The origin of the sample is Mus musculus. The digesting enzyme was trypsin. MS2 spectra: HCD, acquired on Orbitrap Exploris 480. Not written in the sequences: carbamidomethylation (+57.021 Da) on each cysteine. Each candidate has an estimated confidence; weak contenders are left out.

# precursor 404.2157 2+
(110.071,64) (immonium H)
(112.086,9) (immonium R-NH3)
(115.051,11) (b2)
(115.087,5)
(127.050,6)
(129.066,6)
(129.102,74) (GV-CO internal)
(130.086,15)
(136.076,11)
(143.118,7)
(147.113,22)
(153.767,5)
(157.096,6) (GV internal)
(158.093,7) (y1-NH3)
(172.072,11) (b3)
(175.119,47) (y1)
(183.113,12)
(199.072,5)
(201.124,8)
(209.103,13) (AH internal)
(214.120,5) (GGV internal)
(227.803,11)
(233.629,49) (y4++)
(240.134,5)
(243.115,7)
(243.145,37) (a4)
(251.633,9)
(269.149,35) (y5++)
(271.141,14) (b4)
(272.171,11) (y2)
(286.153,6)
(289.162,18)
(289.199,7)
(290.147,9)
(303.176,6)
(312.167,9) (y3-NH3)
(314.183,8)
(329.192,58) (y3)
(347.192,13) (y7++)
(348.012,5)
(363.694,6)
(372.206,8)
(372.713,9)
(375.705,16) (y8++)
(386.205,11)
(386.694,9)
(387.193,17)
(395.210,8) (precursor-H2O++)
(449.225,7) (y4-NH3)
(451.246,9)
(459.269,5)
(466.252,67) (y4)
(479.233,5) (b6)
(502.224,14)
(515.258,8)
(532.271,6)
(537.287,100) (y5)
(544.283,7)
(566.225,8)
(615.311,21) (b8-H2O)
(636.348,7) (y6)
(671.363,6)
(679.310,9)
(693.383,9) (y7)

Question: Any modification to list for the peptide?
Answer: The answer is no.

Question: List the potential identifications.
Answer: GGGVAHGPR, very high, 99%

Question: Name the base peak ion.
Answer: m/z 537.287 = y5; the last 5 residues (AHGPR), charge 1+.